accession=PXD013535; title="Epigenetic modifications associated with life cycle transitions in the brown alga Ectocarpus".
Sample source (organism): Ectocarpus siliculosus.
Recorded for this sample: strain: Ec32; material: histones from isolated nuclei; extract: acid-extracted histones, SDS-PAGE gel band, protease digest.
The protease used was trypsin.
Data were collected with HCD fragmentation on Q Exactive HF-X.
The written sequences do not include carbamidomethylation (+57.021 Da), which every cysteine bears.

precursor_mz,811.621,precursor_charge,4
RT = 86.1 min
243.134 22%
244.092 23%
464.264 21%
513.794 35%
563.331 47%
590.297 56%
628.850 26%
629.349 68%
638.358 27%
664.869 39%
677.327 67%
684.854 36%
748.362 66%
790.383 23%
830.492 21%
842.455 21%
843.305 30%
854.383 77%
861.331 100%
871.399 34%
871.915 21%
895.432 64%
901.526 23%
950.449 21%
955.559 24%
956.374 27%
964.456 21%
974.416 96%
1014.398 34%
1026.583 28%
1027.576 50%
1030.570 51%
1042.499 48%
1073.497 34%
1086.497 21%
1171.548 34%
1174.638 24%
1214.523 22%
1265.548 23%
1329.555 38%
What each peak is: {"b3": 244.092, "y6-CH4SO": 790.383, "y6": 854.383, "b8": 861.331, "y14++": 871.399, "y16++": 964.456, "b9": 974.416, "y7": 1014.398, "b10": 1073.497, "y9": 1214.523, "y10": 1329.555}
Top hit: EGGHSYTEIVNESVIEAVDSLCPYM[Oxidation]HYK [highly likely, 90%]
Mods: oxidation on M25
Elemental formula: C141H211N35O49S2
Calculated monoisotopic mass: 3242.4536 Da
Bond coverage: 10 of 27
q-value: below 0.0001
Protein's organism: Ectocarpus siliculosus
Precursor neutral mass: 3242.455 Da
Residues whose order the peaks leave open: E1-G3, H4-E8, N11-E12, S13-V14, I15-V18, S20-L21, P23-K28